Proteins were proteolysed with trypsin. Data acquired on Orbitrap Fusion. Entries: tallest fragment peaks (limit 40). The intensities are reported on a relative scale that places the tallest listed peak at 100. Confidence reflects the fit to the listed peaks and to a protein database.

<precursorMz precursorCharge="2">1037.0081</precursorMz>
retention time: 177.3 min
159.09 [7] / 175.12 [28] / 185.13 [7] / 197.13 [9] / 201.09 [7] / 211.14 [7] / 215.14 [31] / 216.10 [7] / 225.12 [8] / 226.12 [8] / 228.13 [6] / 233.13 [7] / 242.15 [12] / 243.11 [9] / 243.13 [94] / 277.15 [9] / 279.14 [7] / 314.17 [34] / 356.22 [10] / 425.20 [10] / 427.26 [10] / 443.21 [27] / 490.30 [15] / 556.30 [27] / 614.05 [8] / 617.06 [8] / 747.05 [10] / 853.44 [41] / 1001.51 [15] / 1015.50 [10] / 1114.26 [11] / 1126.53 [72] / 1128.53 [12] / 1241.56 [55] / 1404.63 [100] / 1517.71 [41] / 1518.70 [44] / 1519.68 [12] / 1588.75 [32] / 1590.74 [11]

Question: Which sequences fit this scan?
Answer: LEIEALYDGTDFSETLTR, probability 99%

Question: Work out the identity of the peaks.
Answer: 175.12 (y1) | 185.13 (int AL) | 201.09 (int EA) | 215.14 (a2) | 225.12 (b2-18) | 243.13 (b2) | 277.15 (int LY) | 314.17 (int IEA) | 356.22 (b3) | 427.26 (int IEAL) | 443.21 (int EIEA) | 490.30 (y4) | 556.30 (b5) | 853.44 (y7) | 1126.53 (y10) | 1241.56 (y11) | 1404.63 (y12) | 1517.71 (y13) | 1588.75 (y14)

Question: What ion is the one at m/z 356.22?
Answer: Peak at m/z 356.22, assigned b3: the first 3 residues (LEI), charge 1+.

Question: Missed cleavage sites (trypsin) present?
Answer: None.

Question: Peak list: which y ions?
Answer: y1, y4, y7, y10, y11, y12, y13 and y14.